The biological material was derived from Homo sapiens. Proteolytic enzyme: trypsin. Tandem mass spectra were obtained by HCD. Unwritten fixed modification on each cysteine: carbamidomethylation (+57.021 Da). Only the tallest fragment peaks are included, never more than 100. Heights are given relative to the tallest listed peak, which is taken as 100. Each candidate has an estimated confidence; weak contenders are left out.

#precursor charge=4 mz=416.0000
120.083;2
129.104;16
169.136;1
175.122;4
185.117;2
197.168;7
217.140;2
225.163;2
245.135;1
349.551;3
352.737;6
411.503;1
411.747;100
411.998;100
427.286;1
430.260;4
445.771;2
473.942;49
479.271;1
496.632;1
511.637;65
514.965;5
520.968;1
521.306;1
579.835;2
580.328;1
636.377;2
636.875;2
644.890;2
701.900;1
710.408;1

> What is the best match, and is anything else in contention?
KIMIERGELFLRR (firm, 99%)

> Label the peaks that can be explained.
Imm-F 120.083
y1 175.122
internal-IM-CO 217.140
b2-NH3 225.163
internal-IM 245.135
y8 3+ 349.551
y5 2+ 352.737
precursor-H2O 4+ 411.503
precursor-NH3 4+ 411.747
precursor-NH3 4+ 13C 411.998
y3-NH3 427.286
y10 3+ 430.260
y7 2+ 445.771
y11 3+ 473.942
b8 2+ 479.271
y12 3+ 511.637
y9-NH3 2+ 579.835
y10-NH3 2+ 636.377
y10-NH3 2+ 13C 636.875
y10 2+ 644.890
y11-NH3 2+ 701.900
y11 2+ 710.408